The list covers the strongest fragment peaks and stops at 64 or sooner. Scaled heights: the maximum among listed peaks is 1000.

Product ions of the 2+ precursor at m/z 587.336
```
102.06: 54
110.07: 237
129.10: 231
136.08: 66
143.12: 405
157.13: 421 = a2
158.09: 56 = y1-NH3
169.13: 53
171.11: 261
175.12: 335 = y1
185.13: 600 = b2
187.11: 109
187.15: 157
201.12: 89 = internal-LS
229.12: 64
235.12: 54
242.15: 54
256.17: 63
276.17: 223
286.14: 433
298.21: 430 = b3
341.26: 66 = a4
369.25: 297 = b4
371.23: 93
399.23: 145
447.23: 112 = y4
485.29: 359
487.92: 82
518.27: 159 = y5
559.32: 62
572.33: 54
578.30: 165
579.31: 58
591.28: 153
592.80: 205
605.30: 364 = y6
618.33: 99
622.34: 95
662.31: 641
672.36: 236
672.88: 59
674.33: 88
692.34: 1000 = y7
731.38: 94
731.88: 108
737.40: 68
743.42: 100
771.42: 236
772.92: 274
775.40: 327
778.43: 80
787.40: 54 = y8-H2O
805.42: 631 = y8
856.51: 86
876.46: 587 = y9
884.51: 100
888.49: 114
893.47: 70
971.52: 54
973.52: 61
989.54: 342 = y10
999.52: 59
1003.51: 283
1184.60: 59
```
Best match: AILALSSATNGR
Confidence: 0.99
Not ruled out: none found
Mods: none | Theoretical neutral mass: 1172.6513 Da | Cleavages seen: 8 of 11 | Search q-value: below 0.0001 | From protein: nitrate reductase (quinone) (DEACI_1355, A0A8S0WF62) | Organism: Acididesulfobacillus acetoxydans | Measured neutral mass: 1172.657 Da | Residues the ladder does not order: A1-I2, T9-G11
Likely also present: ERIMAAVLPEKDVDGVHPVNR [z=4] - y4 485.29 | y5 622.34 | b6 672.36 | b7 771.42 | b8 884.51 | y8 893.47

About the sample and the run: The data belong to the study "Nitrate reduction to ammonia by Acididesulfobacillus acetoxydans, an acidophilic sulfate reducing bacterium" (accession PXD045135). Derived from Acididesulfobacillus acetoxydans. Sample details: strain: DSM 29876; material: cells; medium: anoxic basal medium with glycerol and yeast extract; time: mid-exponential phase; treatment: nitrate as electron acceptor (20 mM nitrate). enzyme=trypsin. The instrument in this experiment was Orbitrap Exploris 480; ions were fragmented by HCD.